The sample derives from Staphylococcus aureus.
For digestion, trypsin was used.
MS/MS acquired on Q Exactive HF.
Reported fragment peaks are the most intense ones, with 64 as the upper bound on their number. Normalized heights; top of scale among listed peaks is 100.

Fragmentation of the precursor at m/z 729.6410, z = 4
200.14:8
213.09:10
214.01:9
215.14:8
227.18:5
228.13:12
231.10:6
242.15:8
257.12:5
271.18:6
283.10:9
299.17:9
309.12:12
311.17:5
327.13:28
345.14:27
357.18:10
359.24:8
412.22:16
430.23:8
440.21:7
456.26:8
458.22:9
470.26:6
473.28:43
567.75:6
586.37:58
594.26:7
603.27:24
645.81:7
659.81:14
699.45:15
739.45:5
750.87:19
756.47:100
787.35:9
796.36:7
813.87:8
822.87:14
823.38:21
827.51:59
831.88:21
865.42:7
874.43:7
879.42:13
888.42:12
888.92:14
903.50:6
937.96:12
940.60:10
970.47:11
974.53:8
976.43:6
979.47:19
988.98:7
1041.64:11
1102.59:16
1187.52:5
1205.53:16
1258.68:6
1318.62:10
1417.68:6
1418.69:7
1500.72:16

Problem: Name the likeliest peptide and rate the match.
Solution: ETNIPVFHDDQHGTAIVTLAGLLNALR (secure, 99%)

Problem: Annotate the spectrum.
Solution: y_3 359.24 | y_4 473.28 | y_5 586.37 | y_6 699.45 | y_7 756.47 | y_8 827.51 | y_9 940.60 | y_10 1041.64 | b_2 231.10 | b_3 345.14 | b_4 458.22 | b_14^2 796.36 | b_15^2 831.88 | b_16^2 888.42 | b_17^2 937.96 | y_2-NH3 271.18 | y_4-NH3 456.26 | y_7-NH3 739.45 | b_2-H2O 213.09 | b_3-H2O 327.13 | b_4-H2O 440.21 | b_14-H2O^2 787.35 | b_15-H2O^2 822.87 | b_16-H2O^2 879.42 | b_18-H2O^2 979.47 | a_4 430.23 | NI-CO internal 200.14 | TL internal 215.14 | LL internal 227.18 | NI internal 228.13 | LAG internal 242.15 | LNA internal 299.17 | b_15-H2O^2 isotope 823.38 | b_16^2 isotope 888.92